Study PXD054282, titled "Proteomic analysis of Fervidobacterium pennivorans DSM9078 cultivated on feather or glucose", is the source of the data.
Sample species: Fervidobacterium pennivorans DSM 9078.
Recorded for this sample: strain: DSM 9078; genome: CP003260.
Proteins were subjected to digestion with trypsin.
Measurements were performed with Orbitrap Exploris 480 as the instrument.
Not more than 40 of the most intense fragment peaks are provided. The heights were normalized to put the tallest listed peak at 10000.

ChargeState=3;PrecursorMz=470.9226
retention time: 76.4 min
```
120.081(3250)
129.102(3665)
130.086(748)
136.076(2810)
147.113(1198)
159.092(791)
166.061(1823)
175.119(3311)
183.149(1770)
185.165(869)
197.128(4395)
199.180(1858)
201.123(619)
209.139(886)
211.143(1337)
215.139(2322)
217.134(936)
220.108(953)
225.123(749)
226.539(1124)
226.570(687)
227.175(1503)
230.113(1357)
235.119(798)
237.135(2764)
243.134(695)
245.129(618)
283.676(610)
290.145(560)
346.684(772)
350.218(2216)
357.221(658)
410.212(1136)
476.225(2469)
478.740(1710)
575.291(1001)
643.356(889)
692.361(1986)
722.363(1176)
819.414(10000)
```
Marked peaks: 175.12 y1 +R | 290.15 y2 +D | 476.23 y3 +W | 575.29 y4 +V | 722.36 y5 +F | 819.41 y6 +P | 410.21 y6^2 | 478.74 y7^2 +H | 243.13 b2 +EL | 225.12 b2-H2O | 215.14 a2 | 199.18 internal-LL-CO | 209.14 internal-VH-CO | 217.13 internal-PF-CO | 227.18 internal-LL | 235.12 internal-HP | 237.14 internal-VH | 245.13 internal-PF | 350.22 internal-LVH | 120.08 imm(F) | 159.09 imm(W)
Top candidate: ELLVHPFVWDR
Estimated confidence: 99%
Runners-up: n/a
PTMs: none; Formula: C68H99N17O16; Calculated mass: 1409.7456 Da; Bonds covered: 8 of 10; Taxon: Fervidobacterium pennivorans; Precursor neutral mass: 1409.746 Da; Residues the ladder does not order: E1-L2, L3-V4